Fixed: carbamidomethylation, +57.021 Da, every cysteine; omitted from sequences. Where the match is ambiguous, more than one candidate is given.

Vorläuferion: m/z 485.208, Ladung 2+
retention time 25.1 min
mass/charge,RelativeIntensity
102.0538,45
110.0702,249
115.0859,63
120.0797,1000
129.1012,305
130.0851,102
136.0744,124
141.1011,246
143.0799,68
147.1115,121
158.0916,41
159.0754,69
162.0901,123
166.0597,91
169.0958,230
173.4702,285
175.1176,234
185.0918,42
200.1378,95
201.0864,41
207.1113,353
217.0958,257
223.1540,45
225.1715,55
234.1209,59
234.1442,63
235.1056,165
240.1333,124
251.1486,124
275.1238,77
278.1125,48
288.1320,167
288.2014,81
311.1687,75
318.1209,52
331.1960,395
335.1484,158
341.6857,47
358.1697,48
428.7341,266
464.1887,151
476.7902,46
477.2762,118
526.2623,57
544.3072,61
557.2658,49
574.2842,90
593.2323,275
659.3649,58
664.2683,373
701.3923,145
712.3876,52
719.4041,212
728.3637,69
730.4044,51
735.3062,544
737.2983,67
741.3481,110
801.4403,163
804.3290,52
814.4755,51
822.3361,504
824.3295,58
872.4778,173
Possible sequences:
1. FSAAEECR 0.99
PTMs: only the fixed ones
Share of listed intensity explained: 47%
Backbone bonds with an ion: 7 of 7
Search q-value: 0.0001
Taxon: Labeo rohita
Residues whose order the peaks leave open: none
Annotated peaks: y1 = 175.1176 | y2 = 335.1484 | y3 = 464.1887 | y4 = 593.2323 | y5 = 664.2683 | y6 = 735.3062 | y7 = 822.3361 | b2 = 235.1056 | y1-NH3 = 158.0916 | y2-NH3 = 318.1209 | y7-H2O = 804.3290 | b2-H2O = 217.0958 | b3-H2O = 288.1320 | a2 = 207.1113 | int AA-CO = 115.0859 | int AA = 143.0799 | int SA = 159.0754 | int AE = 201.0864 | immonium E = 102.0538 | immonium F = 120.0797

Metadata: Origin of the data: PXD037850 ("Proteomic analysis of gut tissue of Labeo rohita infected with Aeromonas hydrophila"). The sample was obtained from Labeo rohita. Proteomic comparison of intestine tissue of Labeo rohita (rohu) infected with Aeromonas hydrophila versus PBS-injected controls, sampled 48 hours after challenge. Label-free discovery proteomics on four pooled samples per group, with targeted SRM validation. Sample details: material: intestine tissue; treatment: vehicle (PBS injection); time: 48 hours post infection. Digestion enzyme: trypsin. For these measurements the instrument was Orbitrap Fusion and fragmentation was done by HCD.